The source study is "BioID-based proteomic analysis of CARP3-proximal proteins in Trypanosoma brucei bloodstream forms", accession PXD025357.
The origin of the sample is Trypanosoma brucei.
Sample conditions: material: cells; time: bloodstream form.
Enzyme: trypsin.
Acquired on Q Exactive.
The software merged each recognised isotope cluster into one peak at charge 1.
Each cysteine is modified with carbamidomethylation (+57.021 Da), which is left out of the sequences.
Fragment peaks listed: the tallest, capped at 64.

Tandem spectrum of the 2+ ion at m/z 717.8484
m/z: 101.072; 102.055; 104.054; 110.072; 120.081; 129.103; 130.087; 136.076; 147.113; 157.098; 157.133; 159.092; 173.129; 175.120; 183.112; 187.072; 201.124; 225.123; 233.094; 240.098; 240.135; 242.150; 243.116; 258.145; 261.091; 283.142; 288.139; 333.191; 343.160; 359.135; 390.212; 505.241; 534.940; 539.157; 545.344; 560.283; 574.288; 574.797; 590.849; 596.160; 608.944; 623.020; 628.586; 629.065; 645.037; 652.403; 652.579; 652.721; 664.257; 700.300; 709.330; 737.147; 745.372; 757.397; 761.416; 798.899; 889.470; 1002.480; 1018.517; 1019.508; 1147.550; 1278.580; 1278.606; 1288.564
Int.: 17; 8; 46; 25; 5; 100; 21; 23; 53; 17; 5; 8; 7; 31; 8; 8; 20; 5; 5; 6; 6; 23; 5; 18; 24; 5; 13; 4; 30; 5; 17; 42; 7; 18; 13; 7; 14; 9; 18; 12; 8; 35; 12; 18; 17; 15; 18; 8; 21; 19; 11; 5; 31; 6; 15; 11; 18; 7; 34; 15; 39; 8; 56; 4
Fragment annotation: y1 147.113; y4 545.344; y6 761.416; y7 889.470; y8 1018.517; y9 1147.550; y9 2+ 574.288; y10 1278.606; b2 157.098; b3 288.139; b11 1288.564; y1-NH3 130.087; y2-H2O 258.145; a2 129.103; precursor-NH3 2+ 709.330; int. ME-CO 233.094; int. ME 261.091; Imm-Q 101.072; Imm-E 102.055; Imm-M 104.054
Candidate: GVMEEQTDRLEK
Estimated confidence: 99%
Mods: none
Chemical formula: C58H99N17O23S
Theoretical neutral mass: 1433.6820 Da
Share of listed intensity explained: 46%
Backbone bonds with an ion: 7 of 11
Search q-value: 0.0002
Protein: VSG expression site-associated protein 221A (P04478)
Position in protein: 97-108
Species: Trypanosoma brucei